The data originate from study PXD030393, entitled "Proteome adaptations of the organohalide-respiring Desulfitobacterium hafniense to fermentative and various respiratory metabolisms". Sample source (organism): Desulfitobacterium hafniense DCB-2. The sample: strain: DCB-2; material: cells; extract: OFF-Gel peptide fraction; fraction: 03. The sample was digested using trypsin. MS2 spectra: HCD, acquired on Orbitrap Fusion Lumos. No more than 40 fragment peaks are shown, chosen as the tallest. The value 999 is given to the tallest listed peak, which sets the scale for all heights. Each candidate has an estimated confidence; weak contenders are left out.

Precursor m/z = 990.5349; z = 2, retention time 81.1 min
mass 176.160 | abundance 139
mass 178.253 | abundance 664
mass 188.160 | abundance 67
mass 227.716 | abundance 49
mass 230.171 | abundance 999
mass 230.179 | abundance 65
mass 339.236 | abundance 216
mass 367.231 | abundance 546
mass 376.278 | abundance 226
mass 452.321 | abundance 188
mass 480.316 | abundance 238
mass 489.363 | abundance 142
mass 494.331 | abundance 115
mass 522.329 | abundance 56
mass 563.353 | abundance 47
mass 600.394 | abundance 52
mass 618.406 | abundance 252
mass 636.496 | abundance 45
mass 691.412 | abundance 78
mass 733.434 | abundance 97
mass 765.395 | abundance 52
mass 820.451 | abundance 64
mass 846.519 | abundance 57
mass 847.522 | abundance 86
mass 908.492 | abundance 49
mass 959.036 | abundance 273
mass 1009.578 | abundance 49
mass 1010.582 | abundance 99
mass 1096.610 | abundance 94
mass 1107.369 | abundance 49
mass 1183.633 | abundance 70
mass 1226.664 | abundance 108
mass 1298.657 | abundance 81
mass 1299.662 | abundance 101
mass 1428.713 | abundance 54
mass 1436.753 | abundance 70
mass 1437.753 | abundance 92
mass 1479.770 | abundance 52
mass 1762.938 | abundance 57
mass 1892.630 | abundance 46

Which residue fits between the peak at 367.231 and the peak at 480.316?
A residue mass of 113.084, that of leucine or isoleucine (L/I), matches the observed gap of 113.085.

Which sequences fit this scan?
(tmt)-HIM(ox)QESYLDELK(tmt), probability 0.99

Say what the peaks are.
230.171 cleaved tag, 339.236 a1, 367.231 b1, 376.278 y1, 452.321 a2, 480.316 b2, 489.363 y2, 563.353 b3-CH4SO, 600.394 y3-H2O, 618.406 y3, 691.412 b4-CH4SO, 733.434 y4, 820.451 b5-CH4SO, 846.519 y5, 1009.578 y6, 1096.610 y7, 1183.633 b8-CH4SO, 1298.657 b9-CH4SO, 1299.662 b9-CH4SO M+1, 1436.753 y10-CH4SO, 1437.753 y10-CH4SO M+1

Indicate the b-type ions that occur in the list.
b1 and b2.

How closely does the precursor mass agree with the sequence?
That is an error of +5.7 ppm, since the calculated m/z is 990.5293.

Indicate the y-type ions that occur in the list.
y1, y2, y3, y4, y5, y6 and y7.